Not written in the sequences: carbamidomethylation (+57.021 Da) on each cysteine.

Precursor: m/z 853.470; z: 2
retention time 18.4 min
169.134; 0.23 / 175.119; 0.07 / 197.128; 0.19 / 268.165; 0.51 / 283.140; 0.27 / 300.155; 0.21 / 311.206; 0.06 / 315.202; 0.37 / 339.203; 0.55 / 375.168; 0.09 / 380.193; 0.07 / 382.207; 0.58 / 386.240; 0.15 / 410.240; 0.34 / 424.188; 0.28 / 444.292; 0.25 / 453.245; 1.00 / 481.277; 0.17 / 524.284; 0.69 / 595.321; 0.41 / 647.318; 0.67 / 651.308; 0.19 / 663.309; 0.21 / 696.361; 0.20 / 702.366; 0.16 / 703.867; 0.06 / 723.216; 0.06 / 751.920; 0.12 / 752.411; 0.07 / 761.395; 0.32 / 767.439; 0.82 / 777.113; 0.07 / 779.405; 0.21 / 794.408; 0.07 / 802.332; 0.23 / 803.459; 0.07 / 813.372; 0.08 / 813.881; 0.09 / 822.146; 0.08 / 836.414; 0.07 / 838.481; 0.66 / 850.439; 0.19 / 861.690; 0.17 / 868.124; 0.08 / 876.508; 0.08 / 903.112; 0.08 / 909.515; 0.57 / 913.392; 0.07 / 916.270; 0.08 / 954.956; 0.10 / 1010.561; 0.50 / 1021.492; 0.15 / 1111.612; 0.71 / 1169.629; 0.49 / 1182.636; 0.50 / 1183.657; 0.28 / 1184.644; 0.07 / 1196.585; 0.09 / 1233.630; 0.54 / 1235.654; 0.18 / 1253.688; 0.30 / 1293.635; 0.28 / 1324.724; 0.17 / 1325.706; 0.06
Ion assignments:
- y3, 315.202
- y4, 386.240
- y9, 767.439
- y10, 838.481
- y11, 909.515
- y12, 1010.561
- y13, 1111.612
- y14, 1182.636
- y15, 1253.688
- y16, 1324.724
- b3, 283.140
- b4, 382.207
- b5, 453.245
- b6, 524.284
- b7, 595.321
- b8, 696.361
- y18-H2O^2+, 751.920
- y18-NH3^2+, 752.411
- b9-H2O, 779.405
- b10-H2O, 850.439
- internal PV-CO, 169.134
- internal PV, 197.128
- internal APV, 268.165
- internal APVA, 339.203
- internal PVAAA, 410.240
Top candidate: (+43.01)-AAPVAAATTAAPAAAAAPAK [99%]
Mods: carbamylation on the N-terminus; Formula: C74H124N22O24; Calculated mass: 1704.9159 Da; Explained intensity: 62%; Backbone bonds with an ion: 11 of 19; Protein: Large ribosomal subunit protein uL10 (RPLP0, P05388); Protein positions: 278-297; Protein's organism: Homo sapiens; Neutral mass: 1704.925 Da; Residues the ladder does not order: A1-P3, P12-A16, P18-K20

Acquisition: The sample was obtained from Homo sapiens. Sample conditions: run type: fraction series; strain: HEK293; material: cells; fraction: 12. How were the ions fragmented? By HCD.